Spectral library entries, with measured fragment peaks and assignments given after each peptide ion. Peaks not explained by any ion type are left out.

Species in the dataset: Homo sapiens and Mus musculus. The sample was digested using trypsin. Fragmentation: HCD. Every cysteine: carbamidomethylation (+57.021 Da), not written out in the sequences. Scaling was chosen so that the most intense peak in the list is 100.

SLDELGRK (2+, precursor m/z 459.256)
- mz:129.102 ab:2 <y1-H2O>
- mz:130.086 ab:1 <y1-NH3>
- mz:143.118 ab:5 <int. LG-CO>
- mz:147.113 ab:3 <y1>
- mz:171.113 ab:2 <int. LG>
- mz:173.128 ab:100 <a2>
- mz:201.123 ab:21 <b2>
- mz:217.083 ab:2 <int. DE-CO>
- mz:229.118 ab:2 <int. LD>
- mz:245.076 ab:5 <int. DE>
- mz:292.679 ab:2 <y5-H2O++>
- mz:301.683 ab:2 <y5++>
- mz:316.150 ab:8 <b3>
- mz:358.162 ab:1 <int. LDE>
- mz:359.198 ab:10 <y6++>
- mz:360.235 ab:10 <y3>
- mz:415.740 ab:8 <y7++>
- mz:445.192 ab:2 <b4>
- mz:450.250 ab:2 <precursor-H2O++>
- mz:473.319 ab:15 <y4>
- mz:584.354 ab:3 <y5-H2O>
- mz:602.362 ab:19 <y5>
- mz:699.378 ab:4 <y6-H2O>
- mz:700.368 ab:4 <y6-NH3>
- mz:717.388 ab:76 <y6>
- mz:771.397 ab:1 <b7>
- mz:830.474 ab:2 <y7>
Probability: 0.99